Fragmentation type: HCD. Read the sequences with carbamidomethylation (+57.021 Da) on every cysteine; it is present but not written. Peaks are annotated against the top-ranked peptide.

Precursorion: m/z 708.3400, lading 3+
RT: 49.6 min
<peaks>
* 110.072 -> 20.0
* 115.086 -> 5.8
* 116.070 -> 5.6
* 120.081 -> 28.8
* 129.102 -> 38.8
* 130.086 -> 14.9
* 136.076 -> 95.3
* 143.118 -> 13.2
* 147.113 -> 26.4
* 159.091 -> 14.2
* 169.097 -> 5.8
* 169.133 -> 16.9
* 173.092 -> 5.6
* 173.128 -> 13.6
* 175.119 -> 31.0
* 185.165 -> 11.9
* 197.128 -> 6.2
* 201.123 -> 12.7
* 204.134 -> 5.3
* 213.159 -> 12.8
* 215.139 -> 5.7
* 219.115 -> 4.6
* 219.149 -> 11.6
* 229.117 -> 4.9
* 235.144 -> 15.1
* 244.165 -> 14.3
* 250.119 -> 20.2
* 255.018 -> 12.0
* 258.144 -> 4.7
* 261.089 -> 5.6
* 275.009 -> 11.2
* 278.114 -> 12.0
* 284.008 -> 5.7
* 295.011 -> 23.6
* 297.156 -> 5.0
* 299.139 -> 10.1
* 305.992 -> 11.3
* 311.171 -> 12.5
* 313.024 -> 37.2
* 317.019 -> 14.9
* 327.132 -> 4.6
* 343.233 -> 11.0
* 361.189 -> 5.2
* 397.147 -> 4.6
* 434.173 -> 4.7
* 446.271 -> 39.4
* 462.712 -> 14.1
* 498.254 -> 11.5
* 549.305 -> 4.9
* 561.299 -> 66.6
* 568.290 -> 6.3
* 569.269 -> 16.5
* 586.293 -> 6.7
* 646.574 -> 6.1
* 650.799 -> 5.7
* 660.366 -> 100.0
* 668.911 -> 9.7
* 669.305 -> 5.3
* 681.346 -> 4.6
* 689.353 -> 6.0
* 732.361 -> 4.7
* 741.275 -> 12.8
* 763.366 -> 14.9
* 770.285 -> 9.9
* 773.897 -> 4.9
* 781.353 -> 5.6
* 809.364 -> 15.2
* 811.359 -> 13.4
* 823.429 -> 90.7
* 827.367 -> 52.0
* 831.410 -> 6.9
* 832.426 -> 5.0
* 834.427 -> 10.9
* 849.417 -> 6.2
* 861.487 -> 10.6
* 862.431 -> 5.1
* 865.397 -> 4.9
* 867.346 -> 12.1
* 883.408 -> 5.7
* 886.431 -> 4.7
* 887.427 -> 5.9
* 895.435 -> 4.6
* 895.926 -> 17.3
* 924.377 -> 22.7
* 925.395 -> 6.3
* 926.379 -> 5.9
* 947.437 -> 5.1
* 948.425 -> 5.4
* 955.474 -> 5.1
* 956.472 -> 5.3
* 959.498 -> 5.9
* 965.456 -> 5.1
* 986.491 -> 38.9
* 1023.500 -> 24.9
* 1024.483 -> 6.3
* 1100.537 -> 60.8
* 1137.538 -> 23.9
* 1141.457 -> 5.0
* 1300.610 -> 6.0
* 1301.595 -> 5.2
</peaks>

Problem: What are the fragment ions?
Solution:
110.07,H immonium
136.08,Y immonium
143.12,a2
169.13,internal-PV-CO
173.09,internal-TA
175.12,y1
197.13,internal-PV
250.12,internal-NY-CO
278.11,internal-NY
299.14,internal-YY-CO
311.17,internal-PVN
327.13,internal-YY
397.15,internal-HSGD
446.27,y4
462.71,b9++
561.30,y5
568.29,b5
569.27,b11++
650.80,b12++
660.37,y6
809.36,b8-H2O
823.43,y7
827.37,b8
959.50,b10-CH4SO
986.49,y8
1023.50,b10
1100.54,y9
1137.54,b11
1300.61,b12

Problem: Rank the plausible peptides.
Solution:
#1 GLM(ox)IHSGDPVNYYVDTAVR (confidence 0.90)

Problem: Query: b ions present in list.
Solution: b5, b8, b9, b10, b11 and b12.